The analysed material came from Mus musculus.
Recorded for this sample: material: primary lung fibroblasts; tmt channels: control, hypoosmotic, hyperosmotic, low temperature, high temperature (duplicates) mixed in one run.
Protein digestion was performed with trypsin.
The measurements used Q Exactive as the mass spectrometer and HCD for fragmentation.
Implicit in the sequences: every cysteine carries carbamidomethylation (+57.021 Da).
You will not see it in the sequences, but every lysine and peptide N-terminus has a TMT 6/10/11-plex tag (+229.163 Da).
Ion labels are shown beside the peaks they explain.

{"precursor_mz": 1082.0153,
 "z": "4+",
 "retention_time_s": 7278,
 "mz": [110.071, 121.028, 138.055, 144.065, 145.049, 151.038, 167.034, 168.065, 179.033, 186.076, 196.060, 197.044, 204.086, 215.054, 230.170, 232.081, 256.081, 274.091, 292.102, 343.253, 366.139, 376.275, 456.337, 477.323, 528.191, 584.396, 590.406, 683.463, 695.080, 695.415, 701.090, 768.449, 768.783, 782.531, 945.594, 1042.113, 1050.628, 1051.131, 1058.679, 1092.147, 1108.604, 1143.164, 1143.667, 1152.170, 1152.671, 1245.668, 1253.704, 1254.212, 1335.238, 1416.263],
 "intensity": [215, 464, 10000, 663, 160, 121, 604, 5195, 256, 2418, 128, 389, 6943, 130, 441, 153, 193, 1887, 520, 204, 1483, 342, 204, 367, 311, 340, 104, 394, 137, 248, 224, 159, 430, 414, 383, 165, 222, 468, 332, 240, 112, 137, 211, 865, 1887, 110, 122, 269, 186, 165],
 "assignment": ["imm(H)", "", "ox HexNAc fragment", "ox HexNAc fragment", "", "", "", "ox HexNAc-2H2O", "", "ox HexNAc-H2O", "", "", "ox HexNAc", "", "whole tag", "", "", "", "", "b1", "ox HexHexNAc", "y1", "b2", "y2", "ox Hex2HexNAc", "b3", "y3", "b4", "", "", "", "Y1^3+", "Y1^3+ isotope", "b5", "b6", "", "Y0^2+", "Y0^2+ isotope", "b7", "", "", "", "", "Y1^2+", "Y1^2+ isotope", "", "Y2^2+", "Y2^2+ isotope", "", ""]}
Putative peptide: LLQVVYLHSNNITK, glycosylated (about 2223 Da of glycan, composition uncertain), taking the precursor as the M+2 isotope peak 90%
Measured neutral mass: 4324.032 Da